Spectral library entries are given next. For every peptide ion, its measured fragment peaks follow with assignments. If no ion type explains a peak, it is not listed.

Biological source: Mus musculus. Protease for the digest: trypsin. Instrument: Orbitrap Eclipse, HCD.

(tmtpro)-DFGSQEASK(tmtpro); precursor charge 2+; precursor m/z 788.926
305.214 448 tag ion
420.241 999 b1
451.319 396 y1
538.351 389 y2
539.314 231 a2
567.309 161 b2
609.388 323 y3
624.331 211 b3
711.362 162 b4
738.432 254 y4
779.919 138 prec-H2O^2
811.423 135 a5
839.420 173 b5
968.463 527 b6
1010.542 132 y7
1039.500 348 b7
1126.528 134 b8
1157.609 293 y8
Assignment confidence: 0.99

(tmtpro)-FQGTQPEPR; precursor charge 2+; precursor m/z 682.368
120.081 42 imm F
158.092 101 y1-NH3
175.119 277 y1
209.092 42 int(PE-H2O)
227.102 58 int(PE)
255.145 455 y2-NH3
272.172 999 y2
305.214 115 tag ion
424.288 77 a1
452.283 174 b1
481.240 96 y4-NH3
498.267 180 y4
580.341 94 b2
637.363 86 b3
710.416 43 a4
720.399 47 b4-H2O
738.410 72 b4
784.394 69 y7
838.473 45 a5
866.468 107 b5
912.451 59 y8
Assignment confidence: 0.99

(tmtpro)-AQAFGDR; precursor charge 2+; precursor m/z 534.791
120.081 300 imm F
158.092 226 y1-NH3
175.119 999 y1
200.103 129 int(QA)
273.119 118 y2-NH3
290.146 66 y2
305.214 91 tag ion
320.124 76 int(FGD)
330.141 180 y3-NH3
347.168 122 y3
348.256 76 a1
376.251 193 b1
477.209 157 y4-NH3
494.235 119 y4
504.310 342 b2
547.352 78 a3
548.246 67 y5-NH3
565.272 121 y5
575.347 300 b3
676.305 48 y6-NH3
693.331 58 y6
Assignment confidence: 0.99

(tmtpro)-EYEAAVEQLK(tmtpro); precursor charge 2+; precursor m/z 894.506
136.075 195 imm Y
305.214 526 tag ion
406.261 194 a1
434.256 914 b1
451.319 890 y1
564.403 288 y2
569.325 120 a2
597.319 431 b2
692.461 210 y3
698.365 200 a3
726.362 681 b3
769.404 150 a4
797.399 958 b4
821.505 290 y4
840.445 135 a5
868.435 999 b5
967.503 300 b6
1096.546 420 b7
Assignment confidence: 0.99

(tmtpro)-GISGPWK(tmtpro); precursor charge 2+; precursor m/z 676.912
305.214 544 tag ion
362.236 450 b1
447.325 147 a2
451.319 999 y1
475.319 360 b2
562.352 317 b3
619.372 339 b4
637.398 95 y2
734.451 431 y3
791.472 418 y4
874.509 201 a6
878.504 424 y5
902.505 164 b6
991.588 113 y6
Assignment confidence: 0.99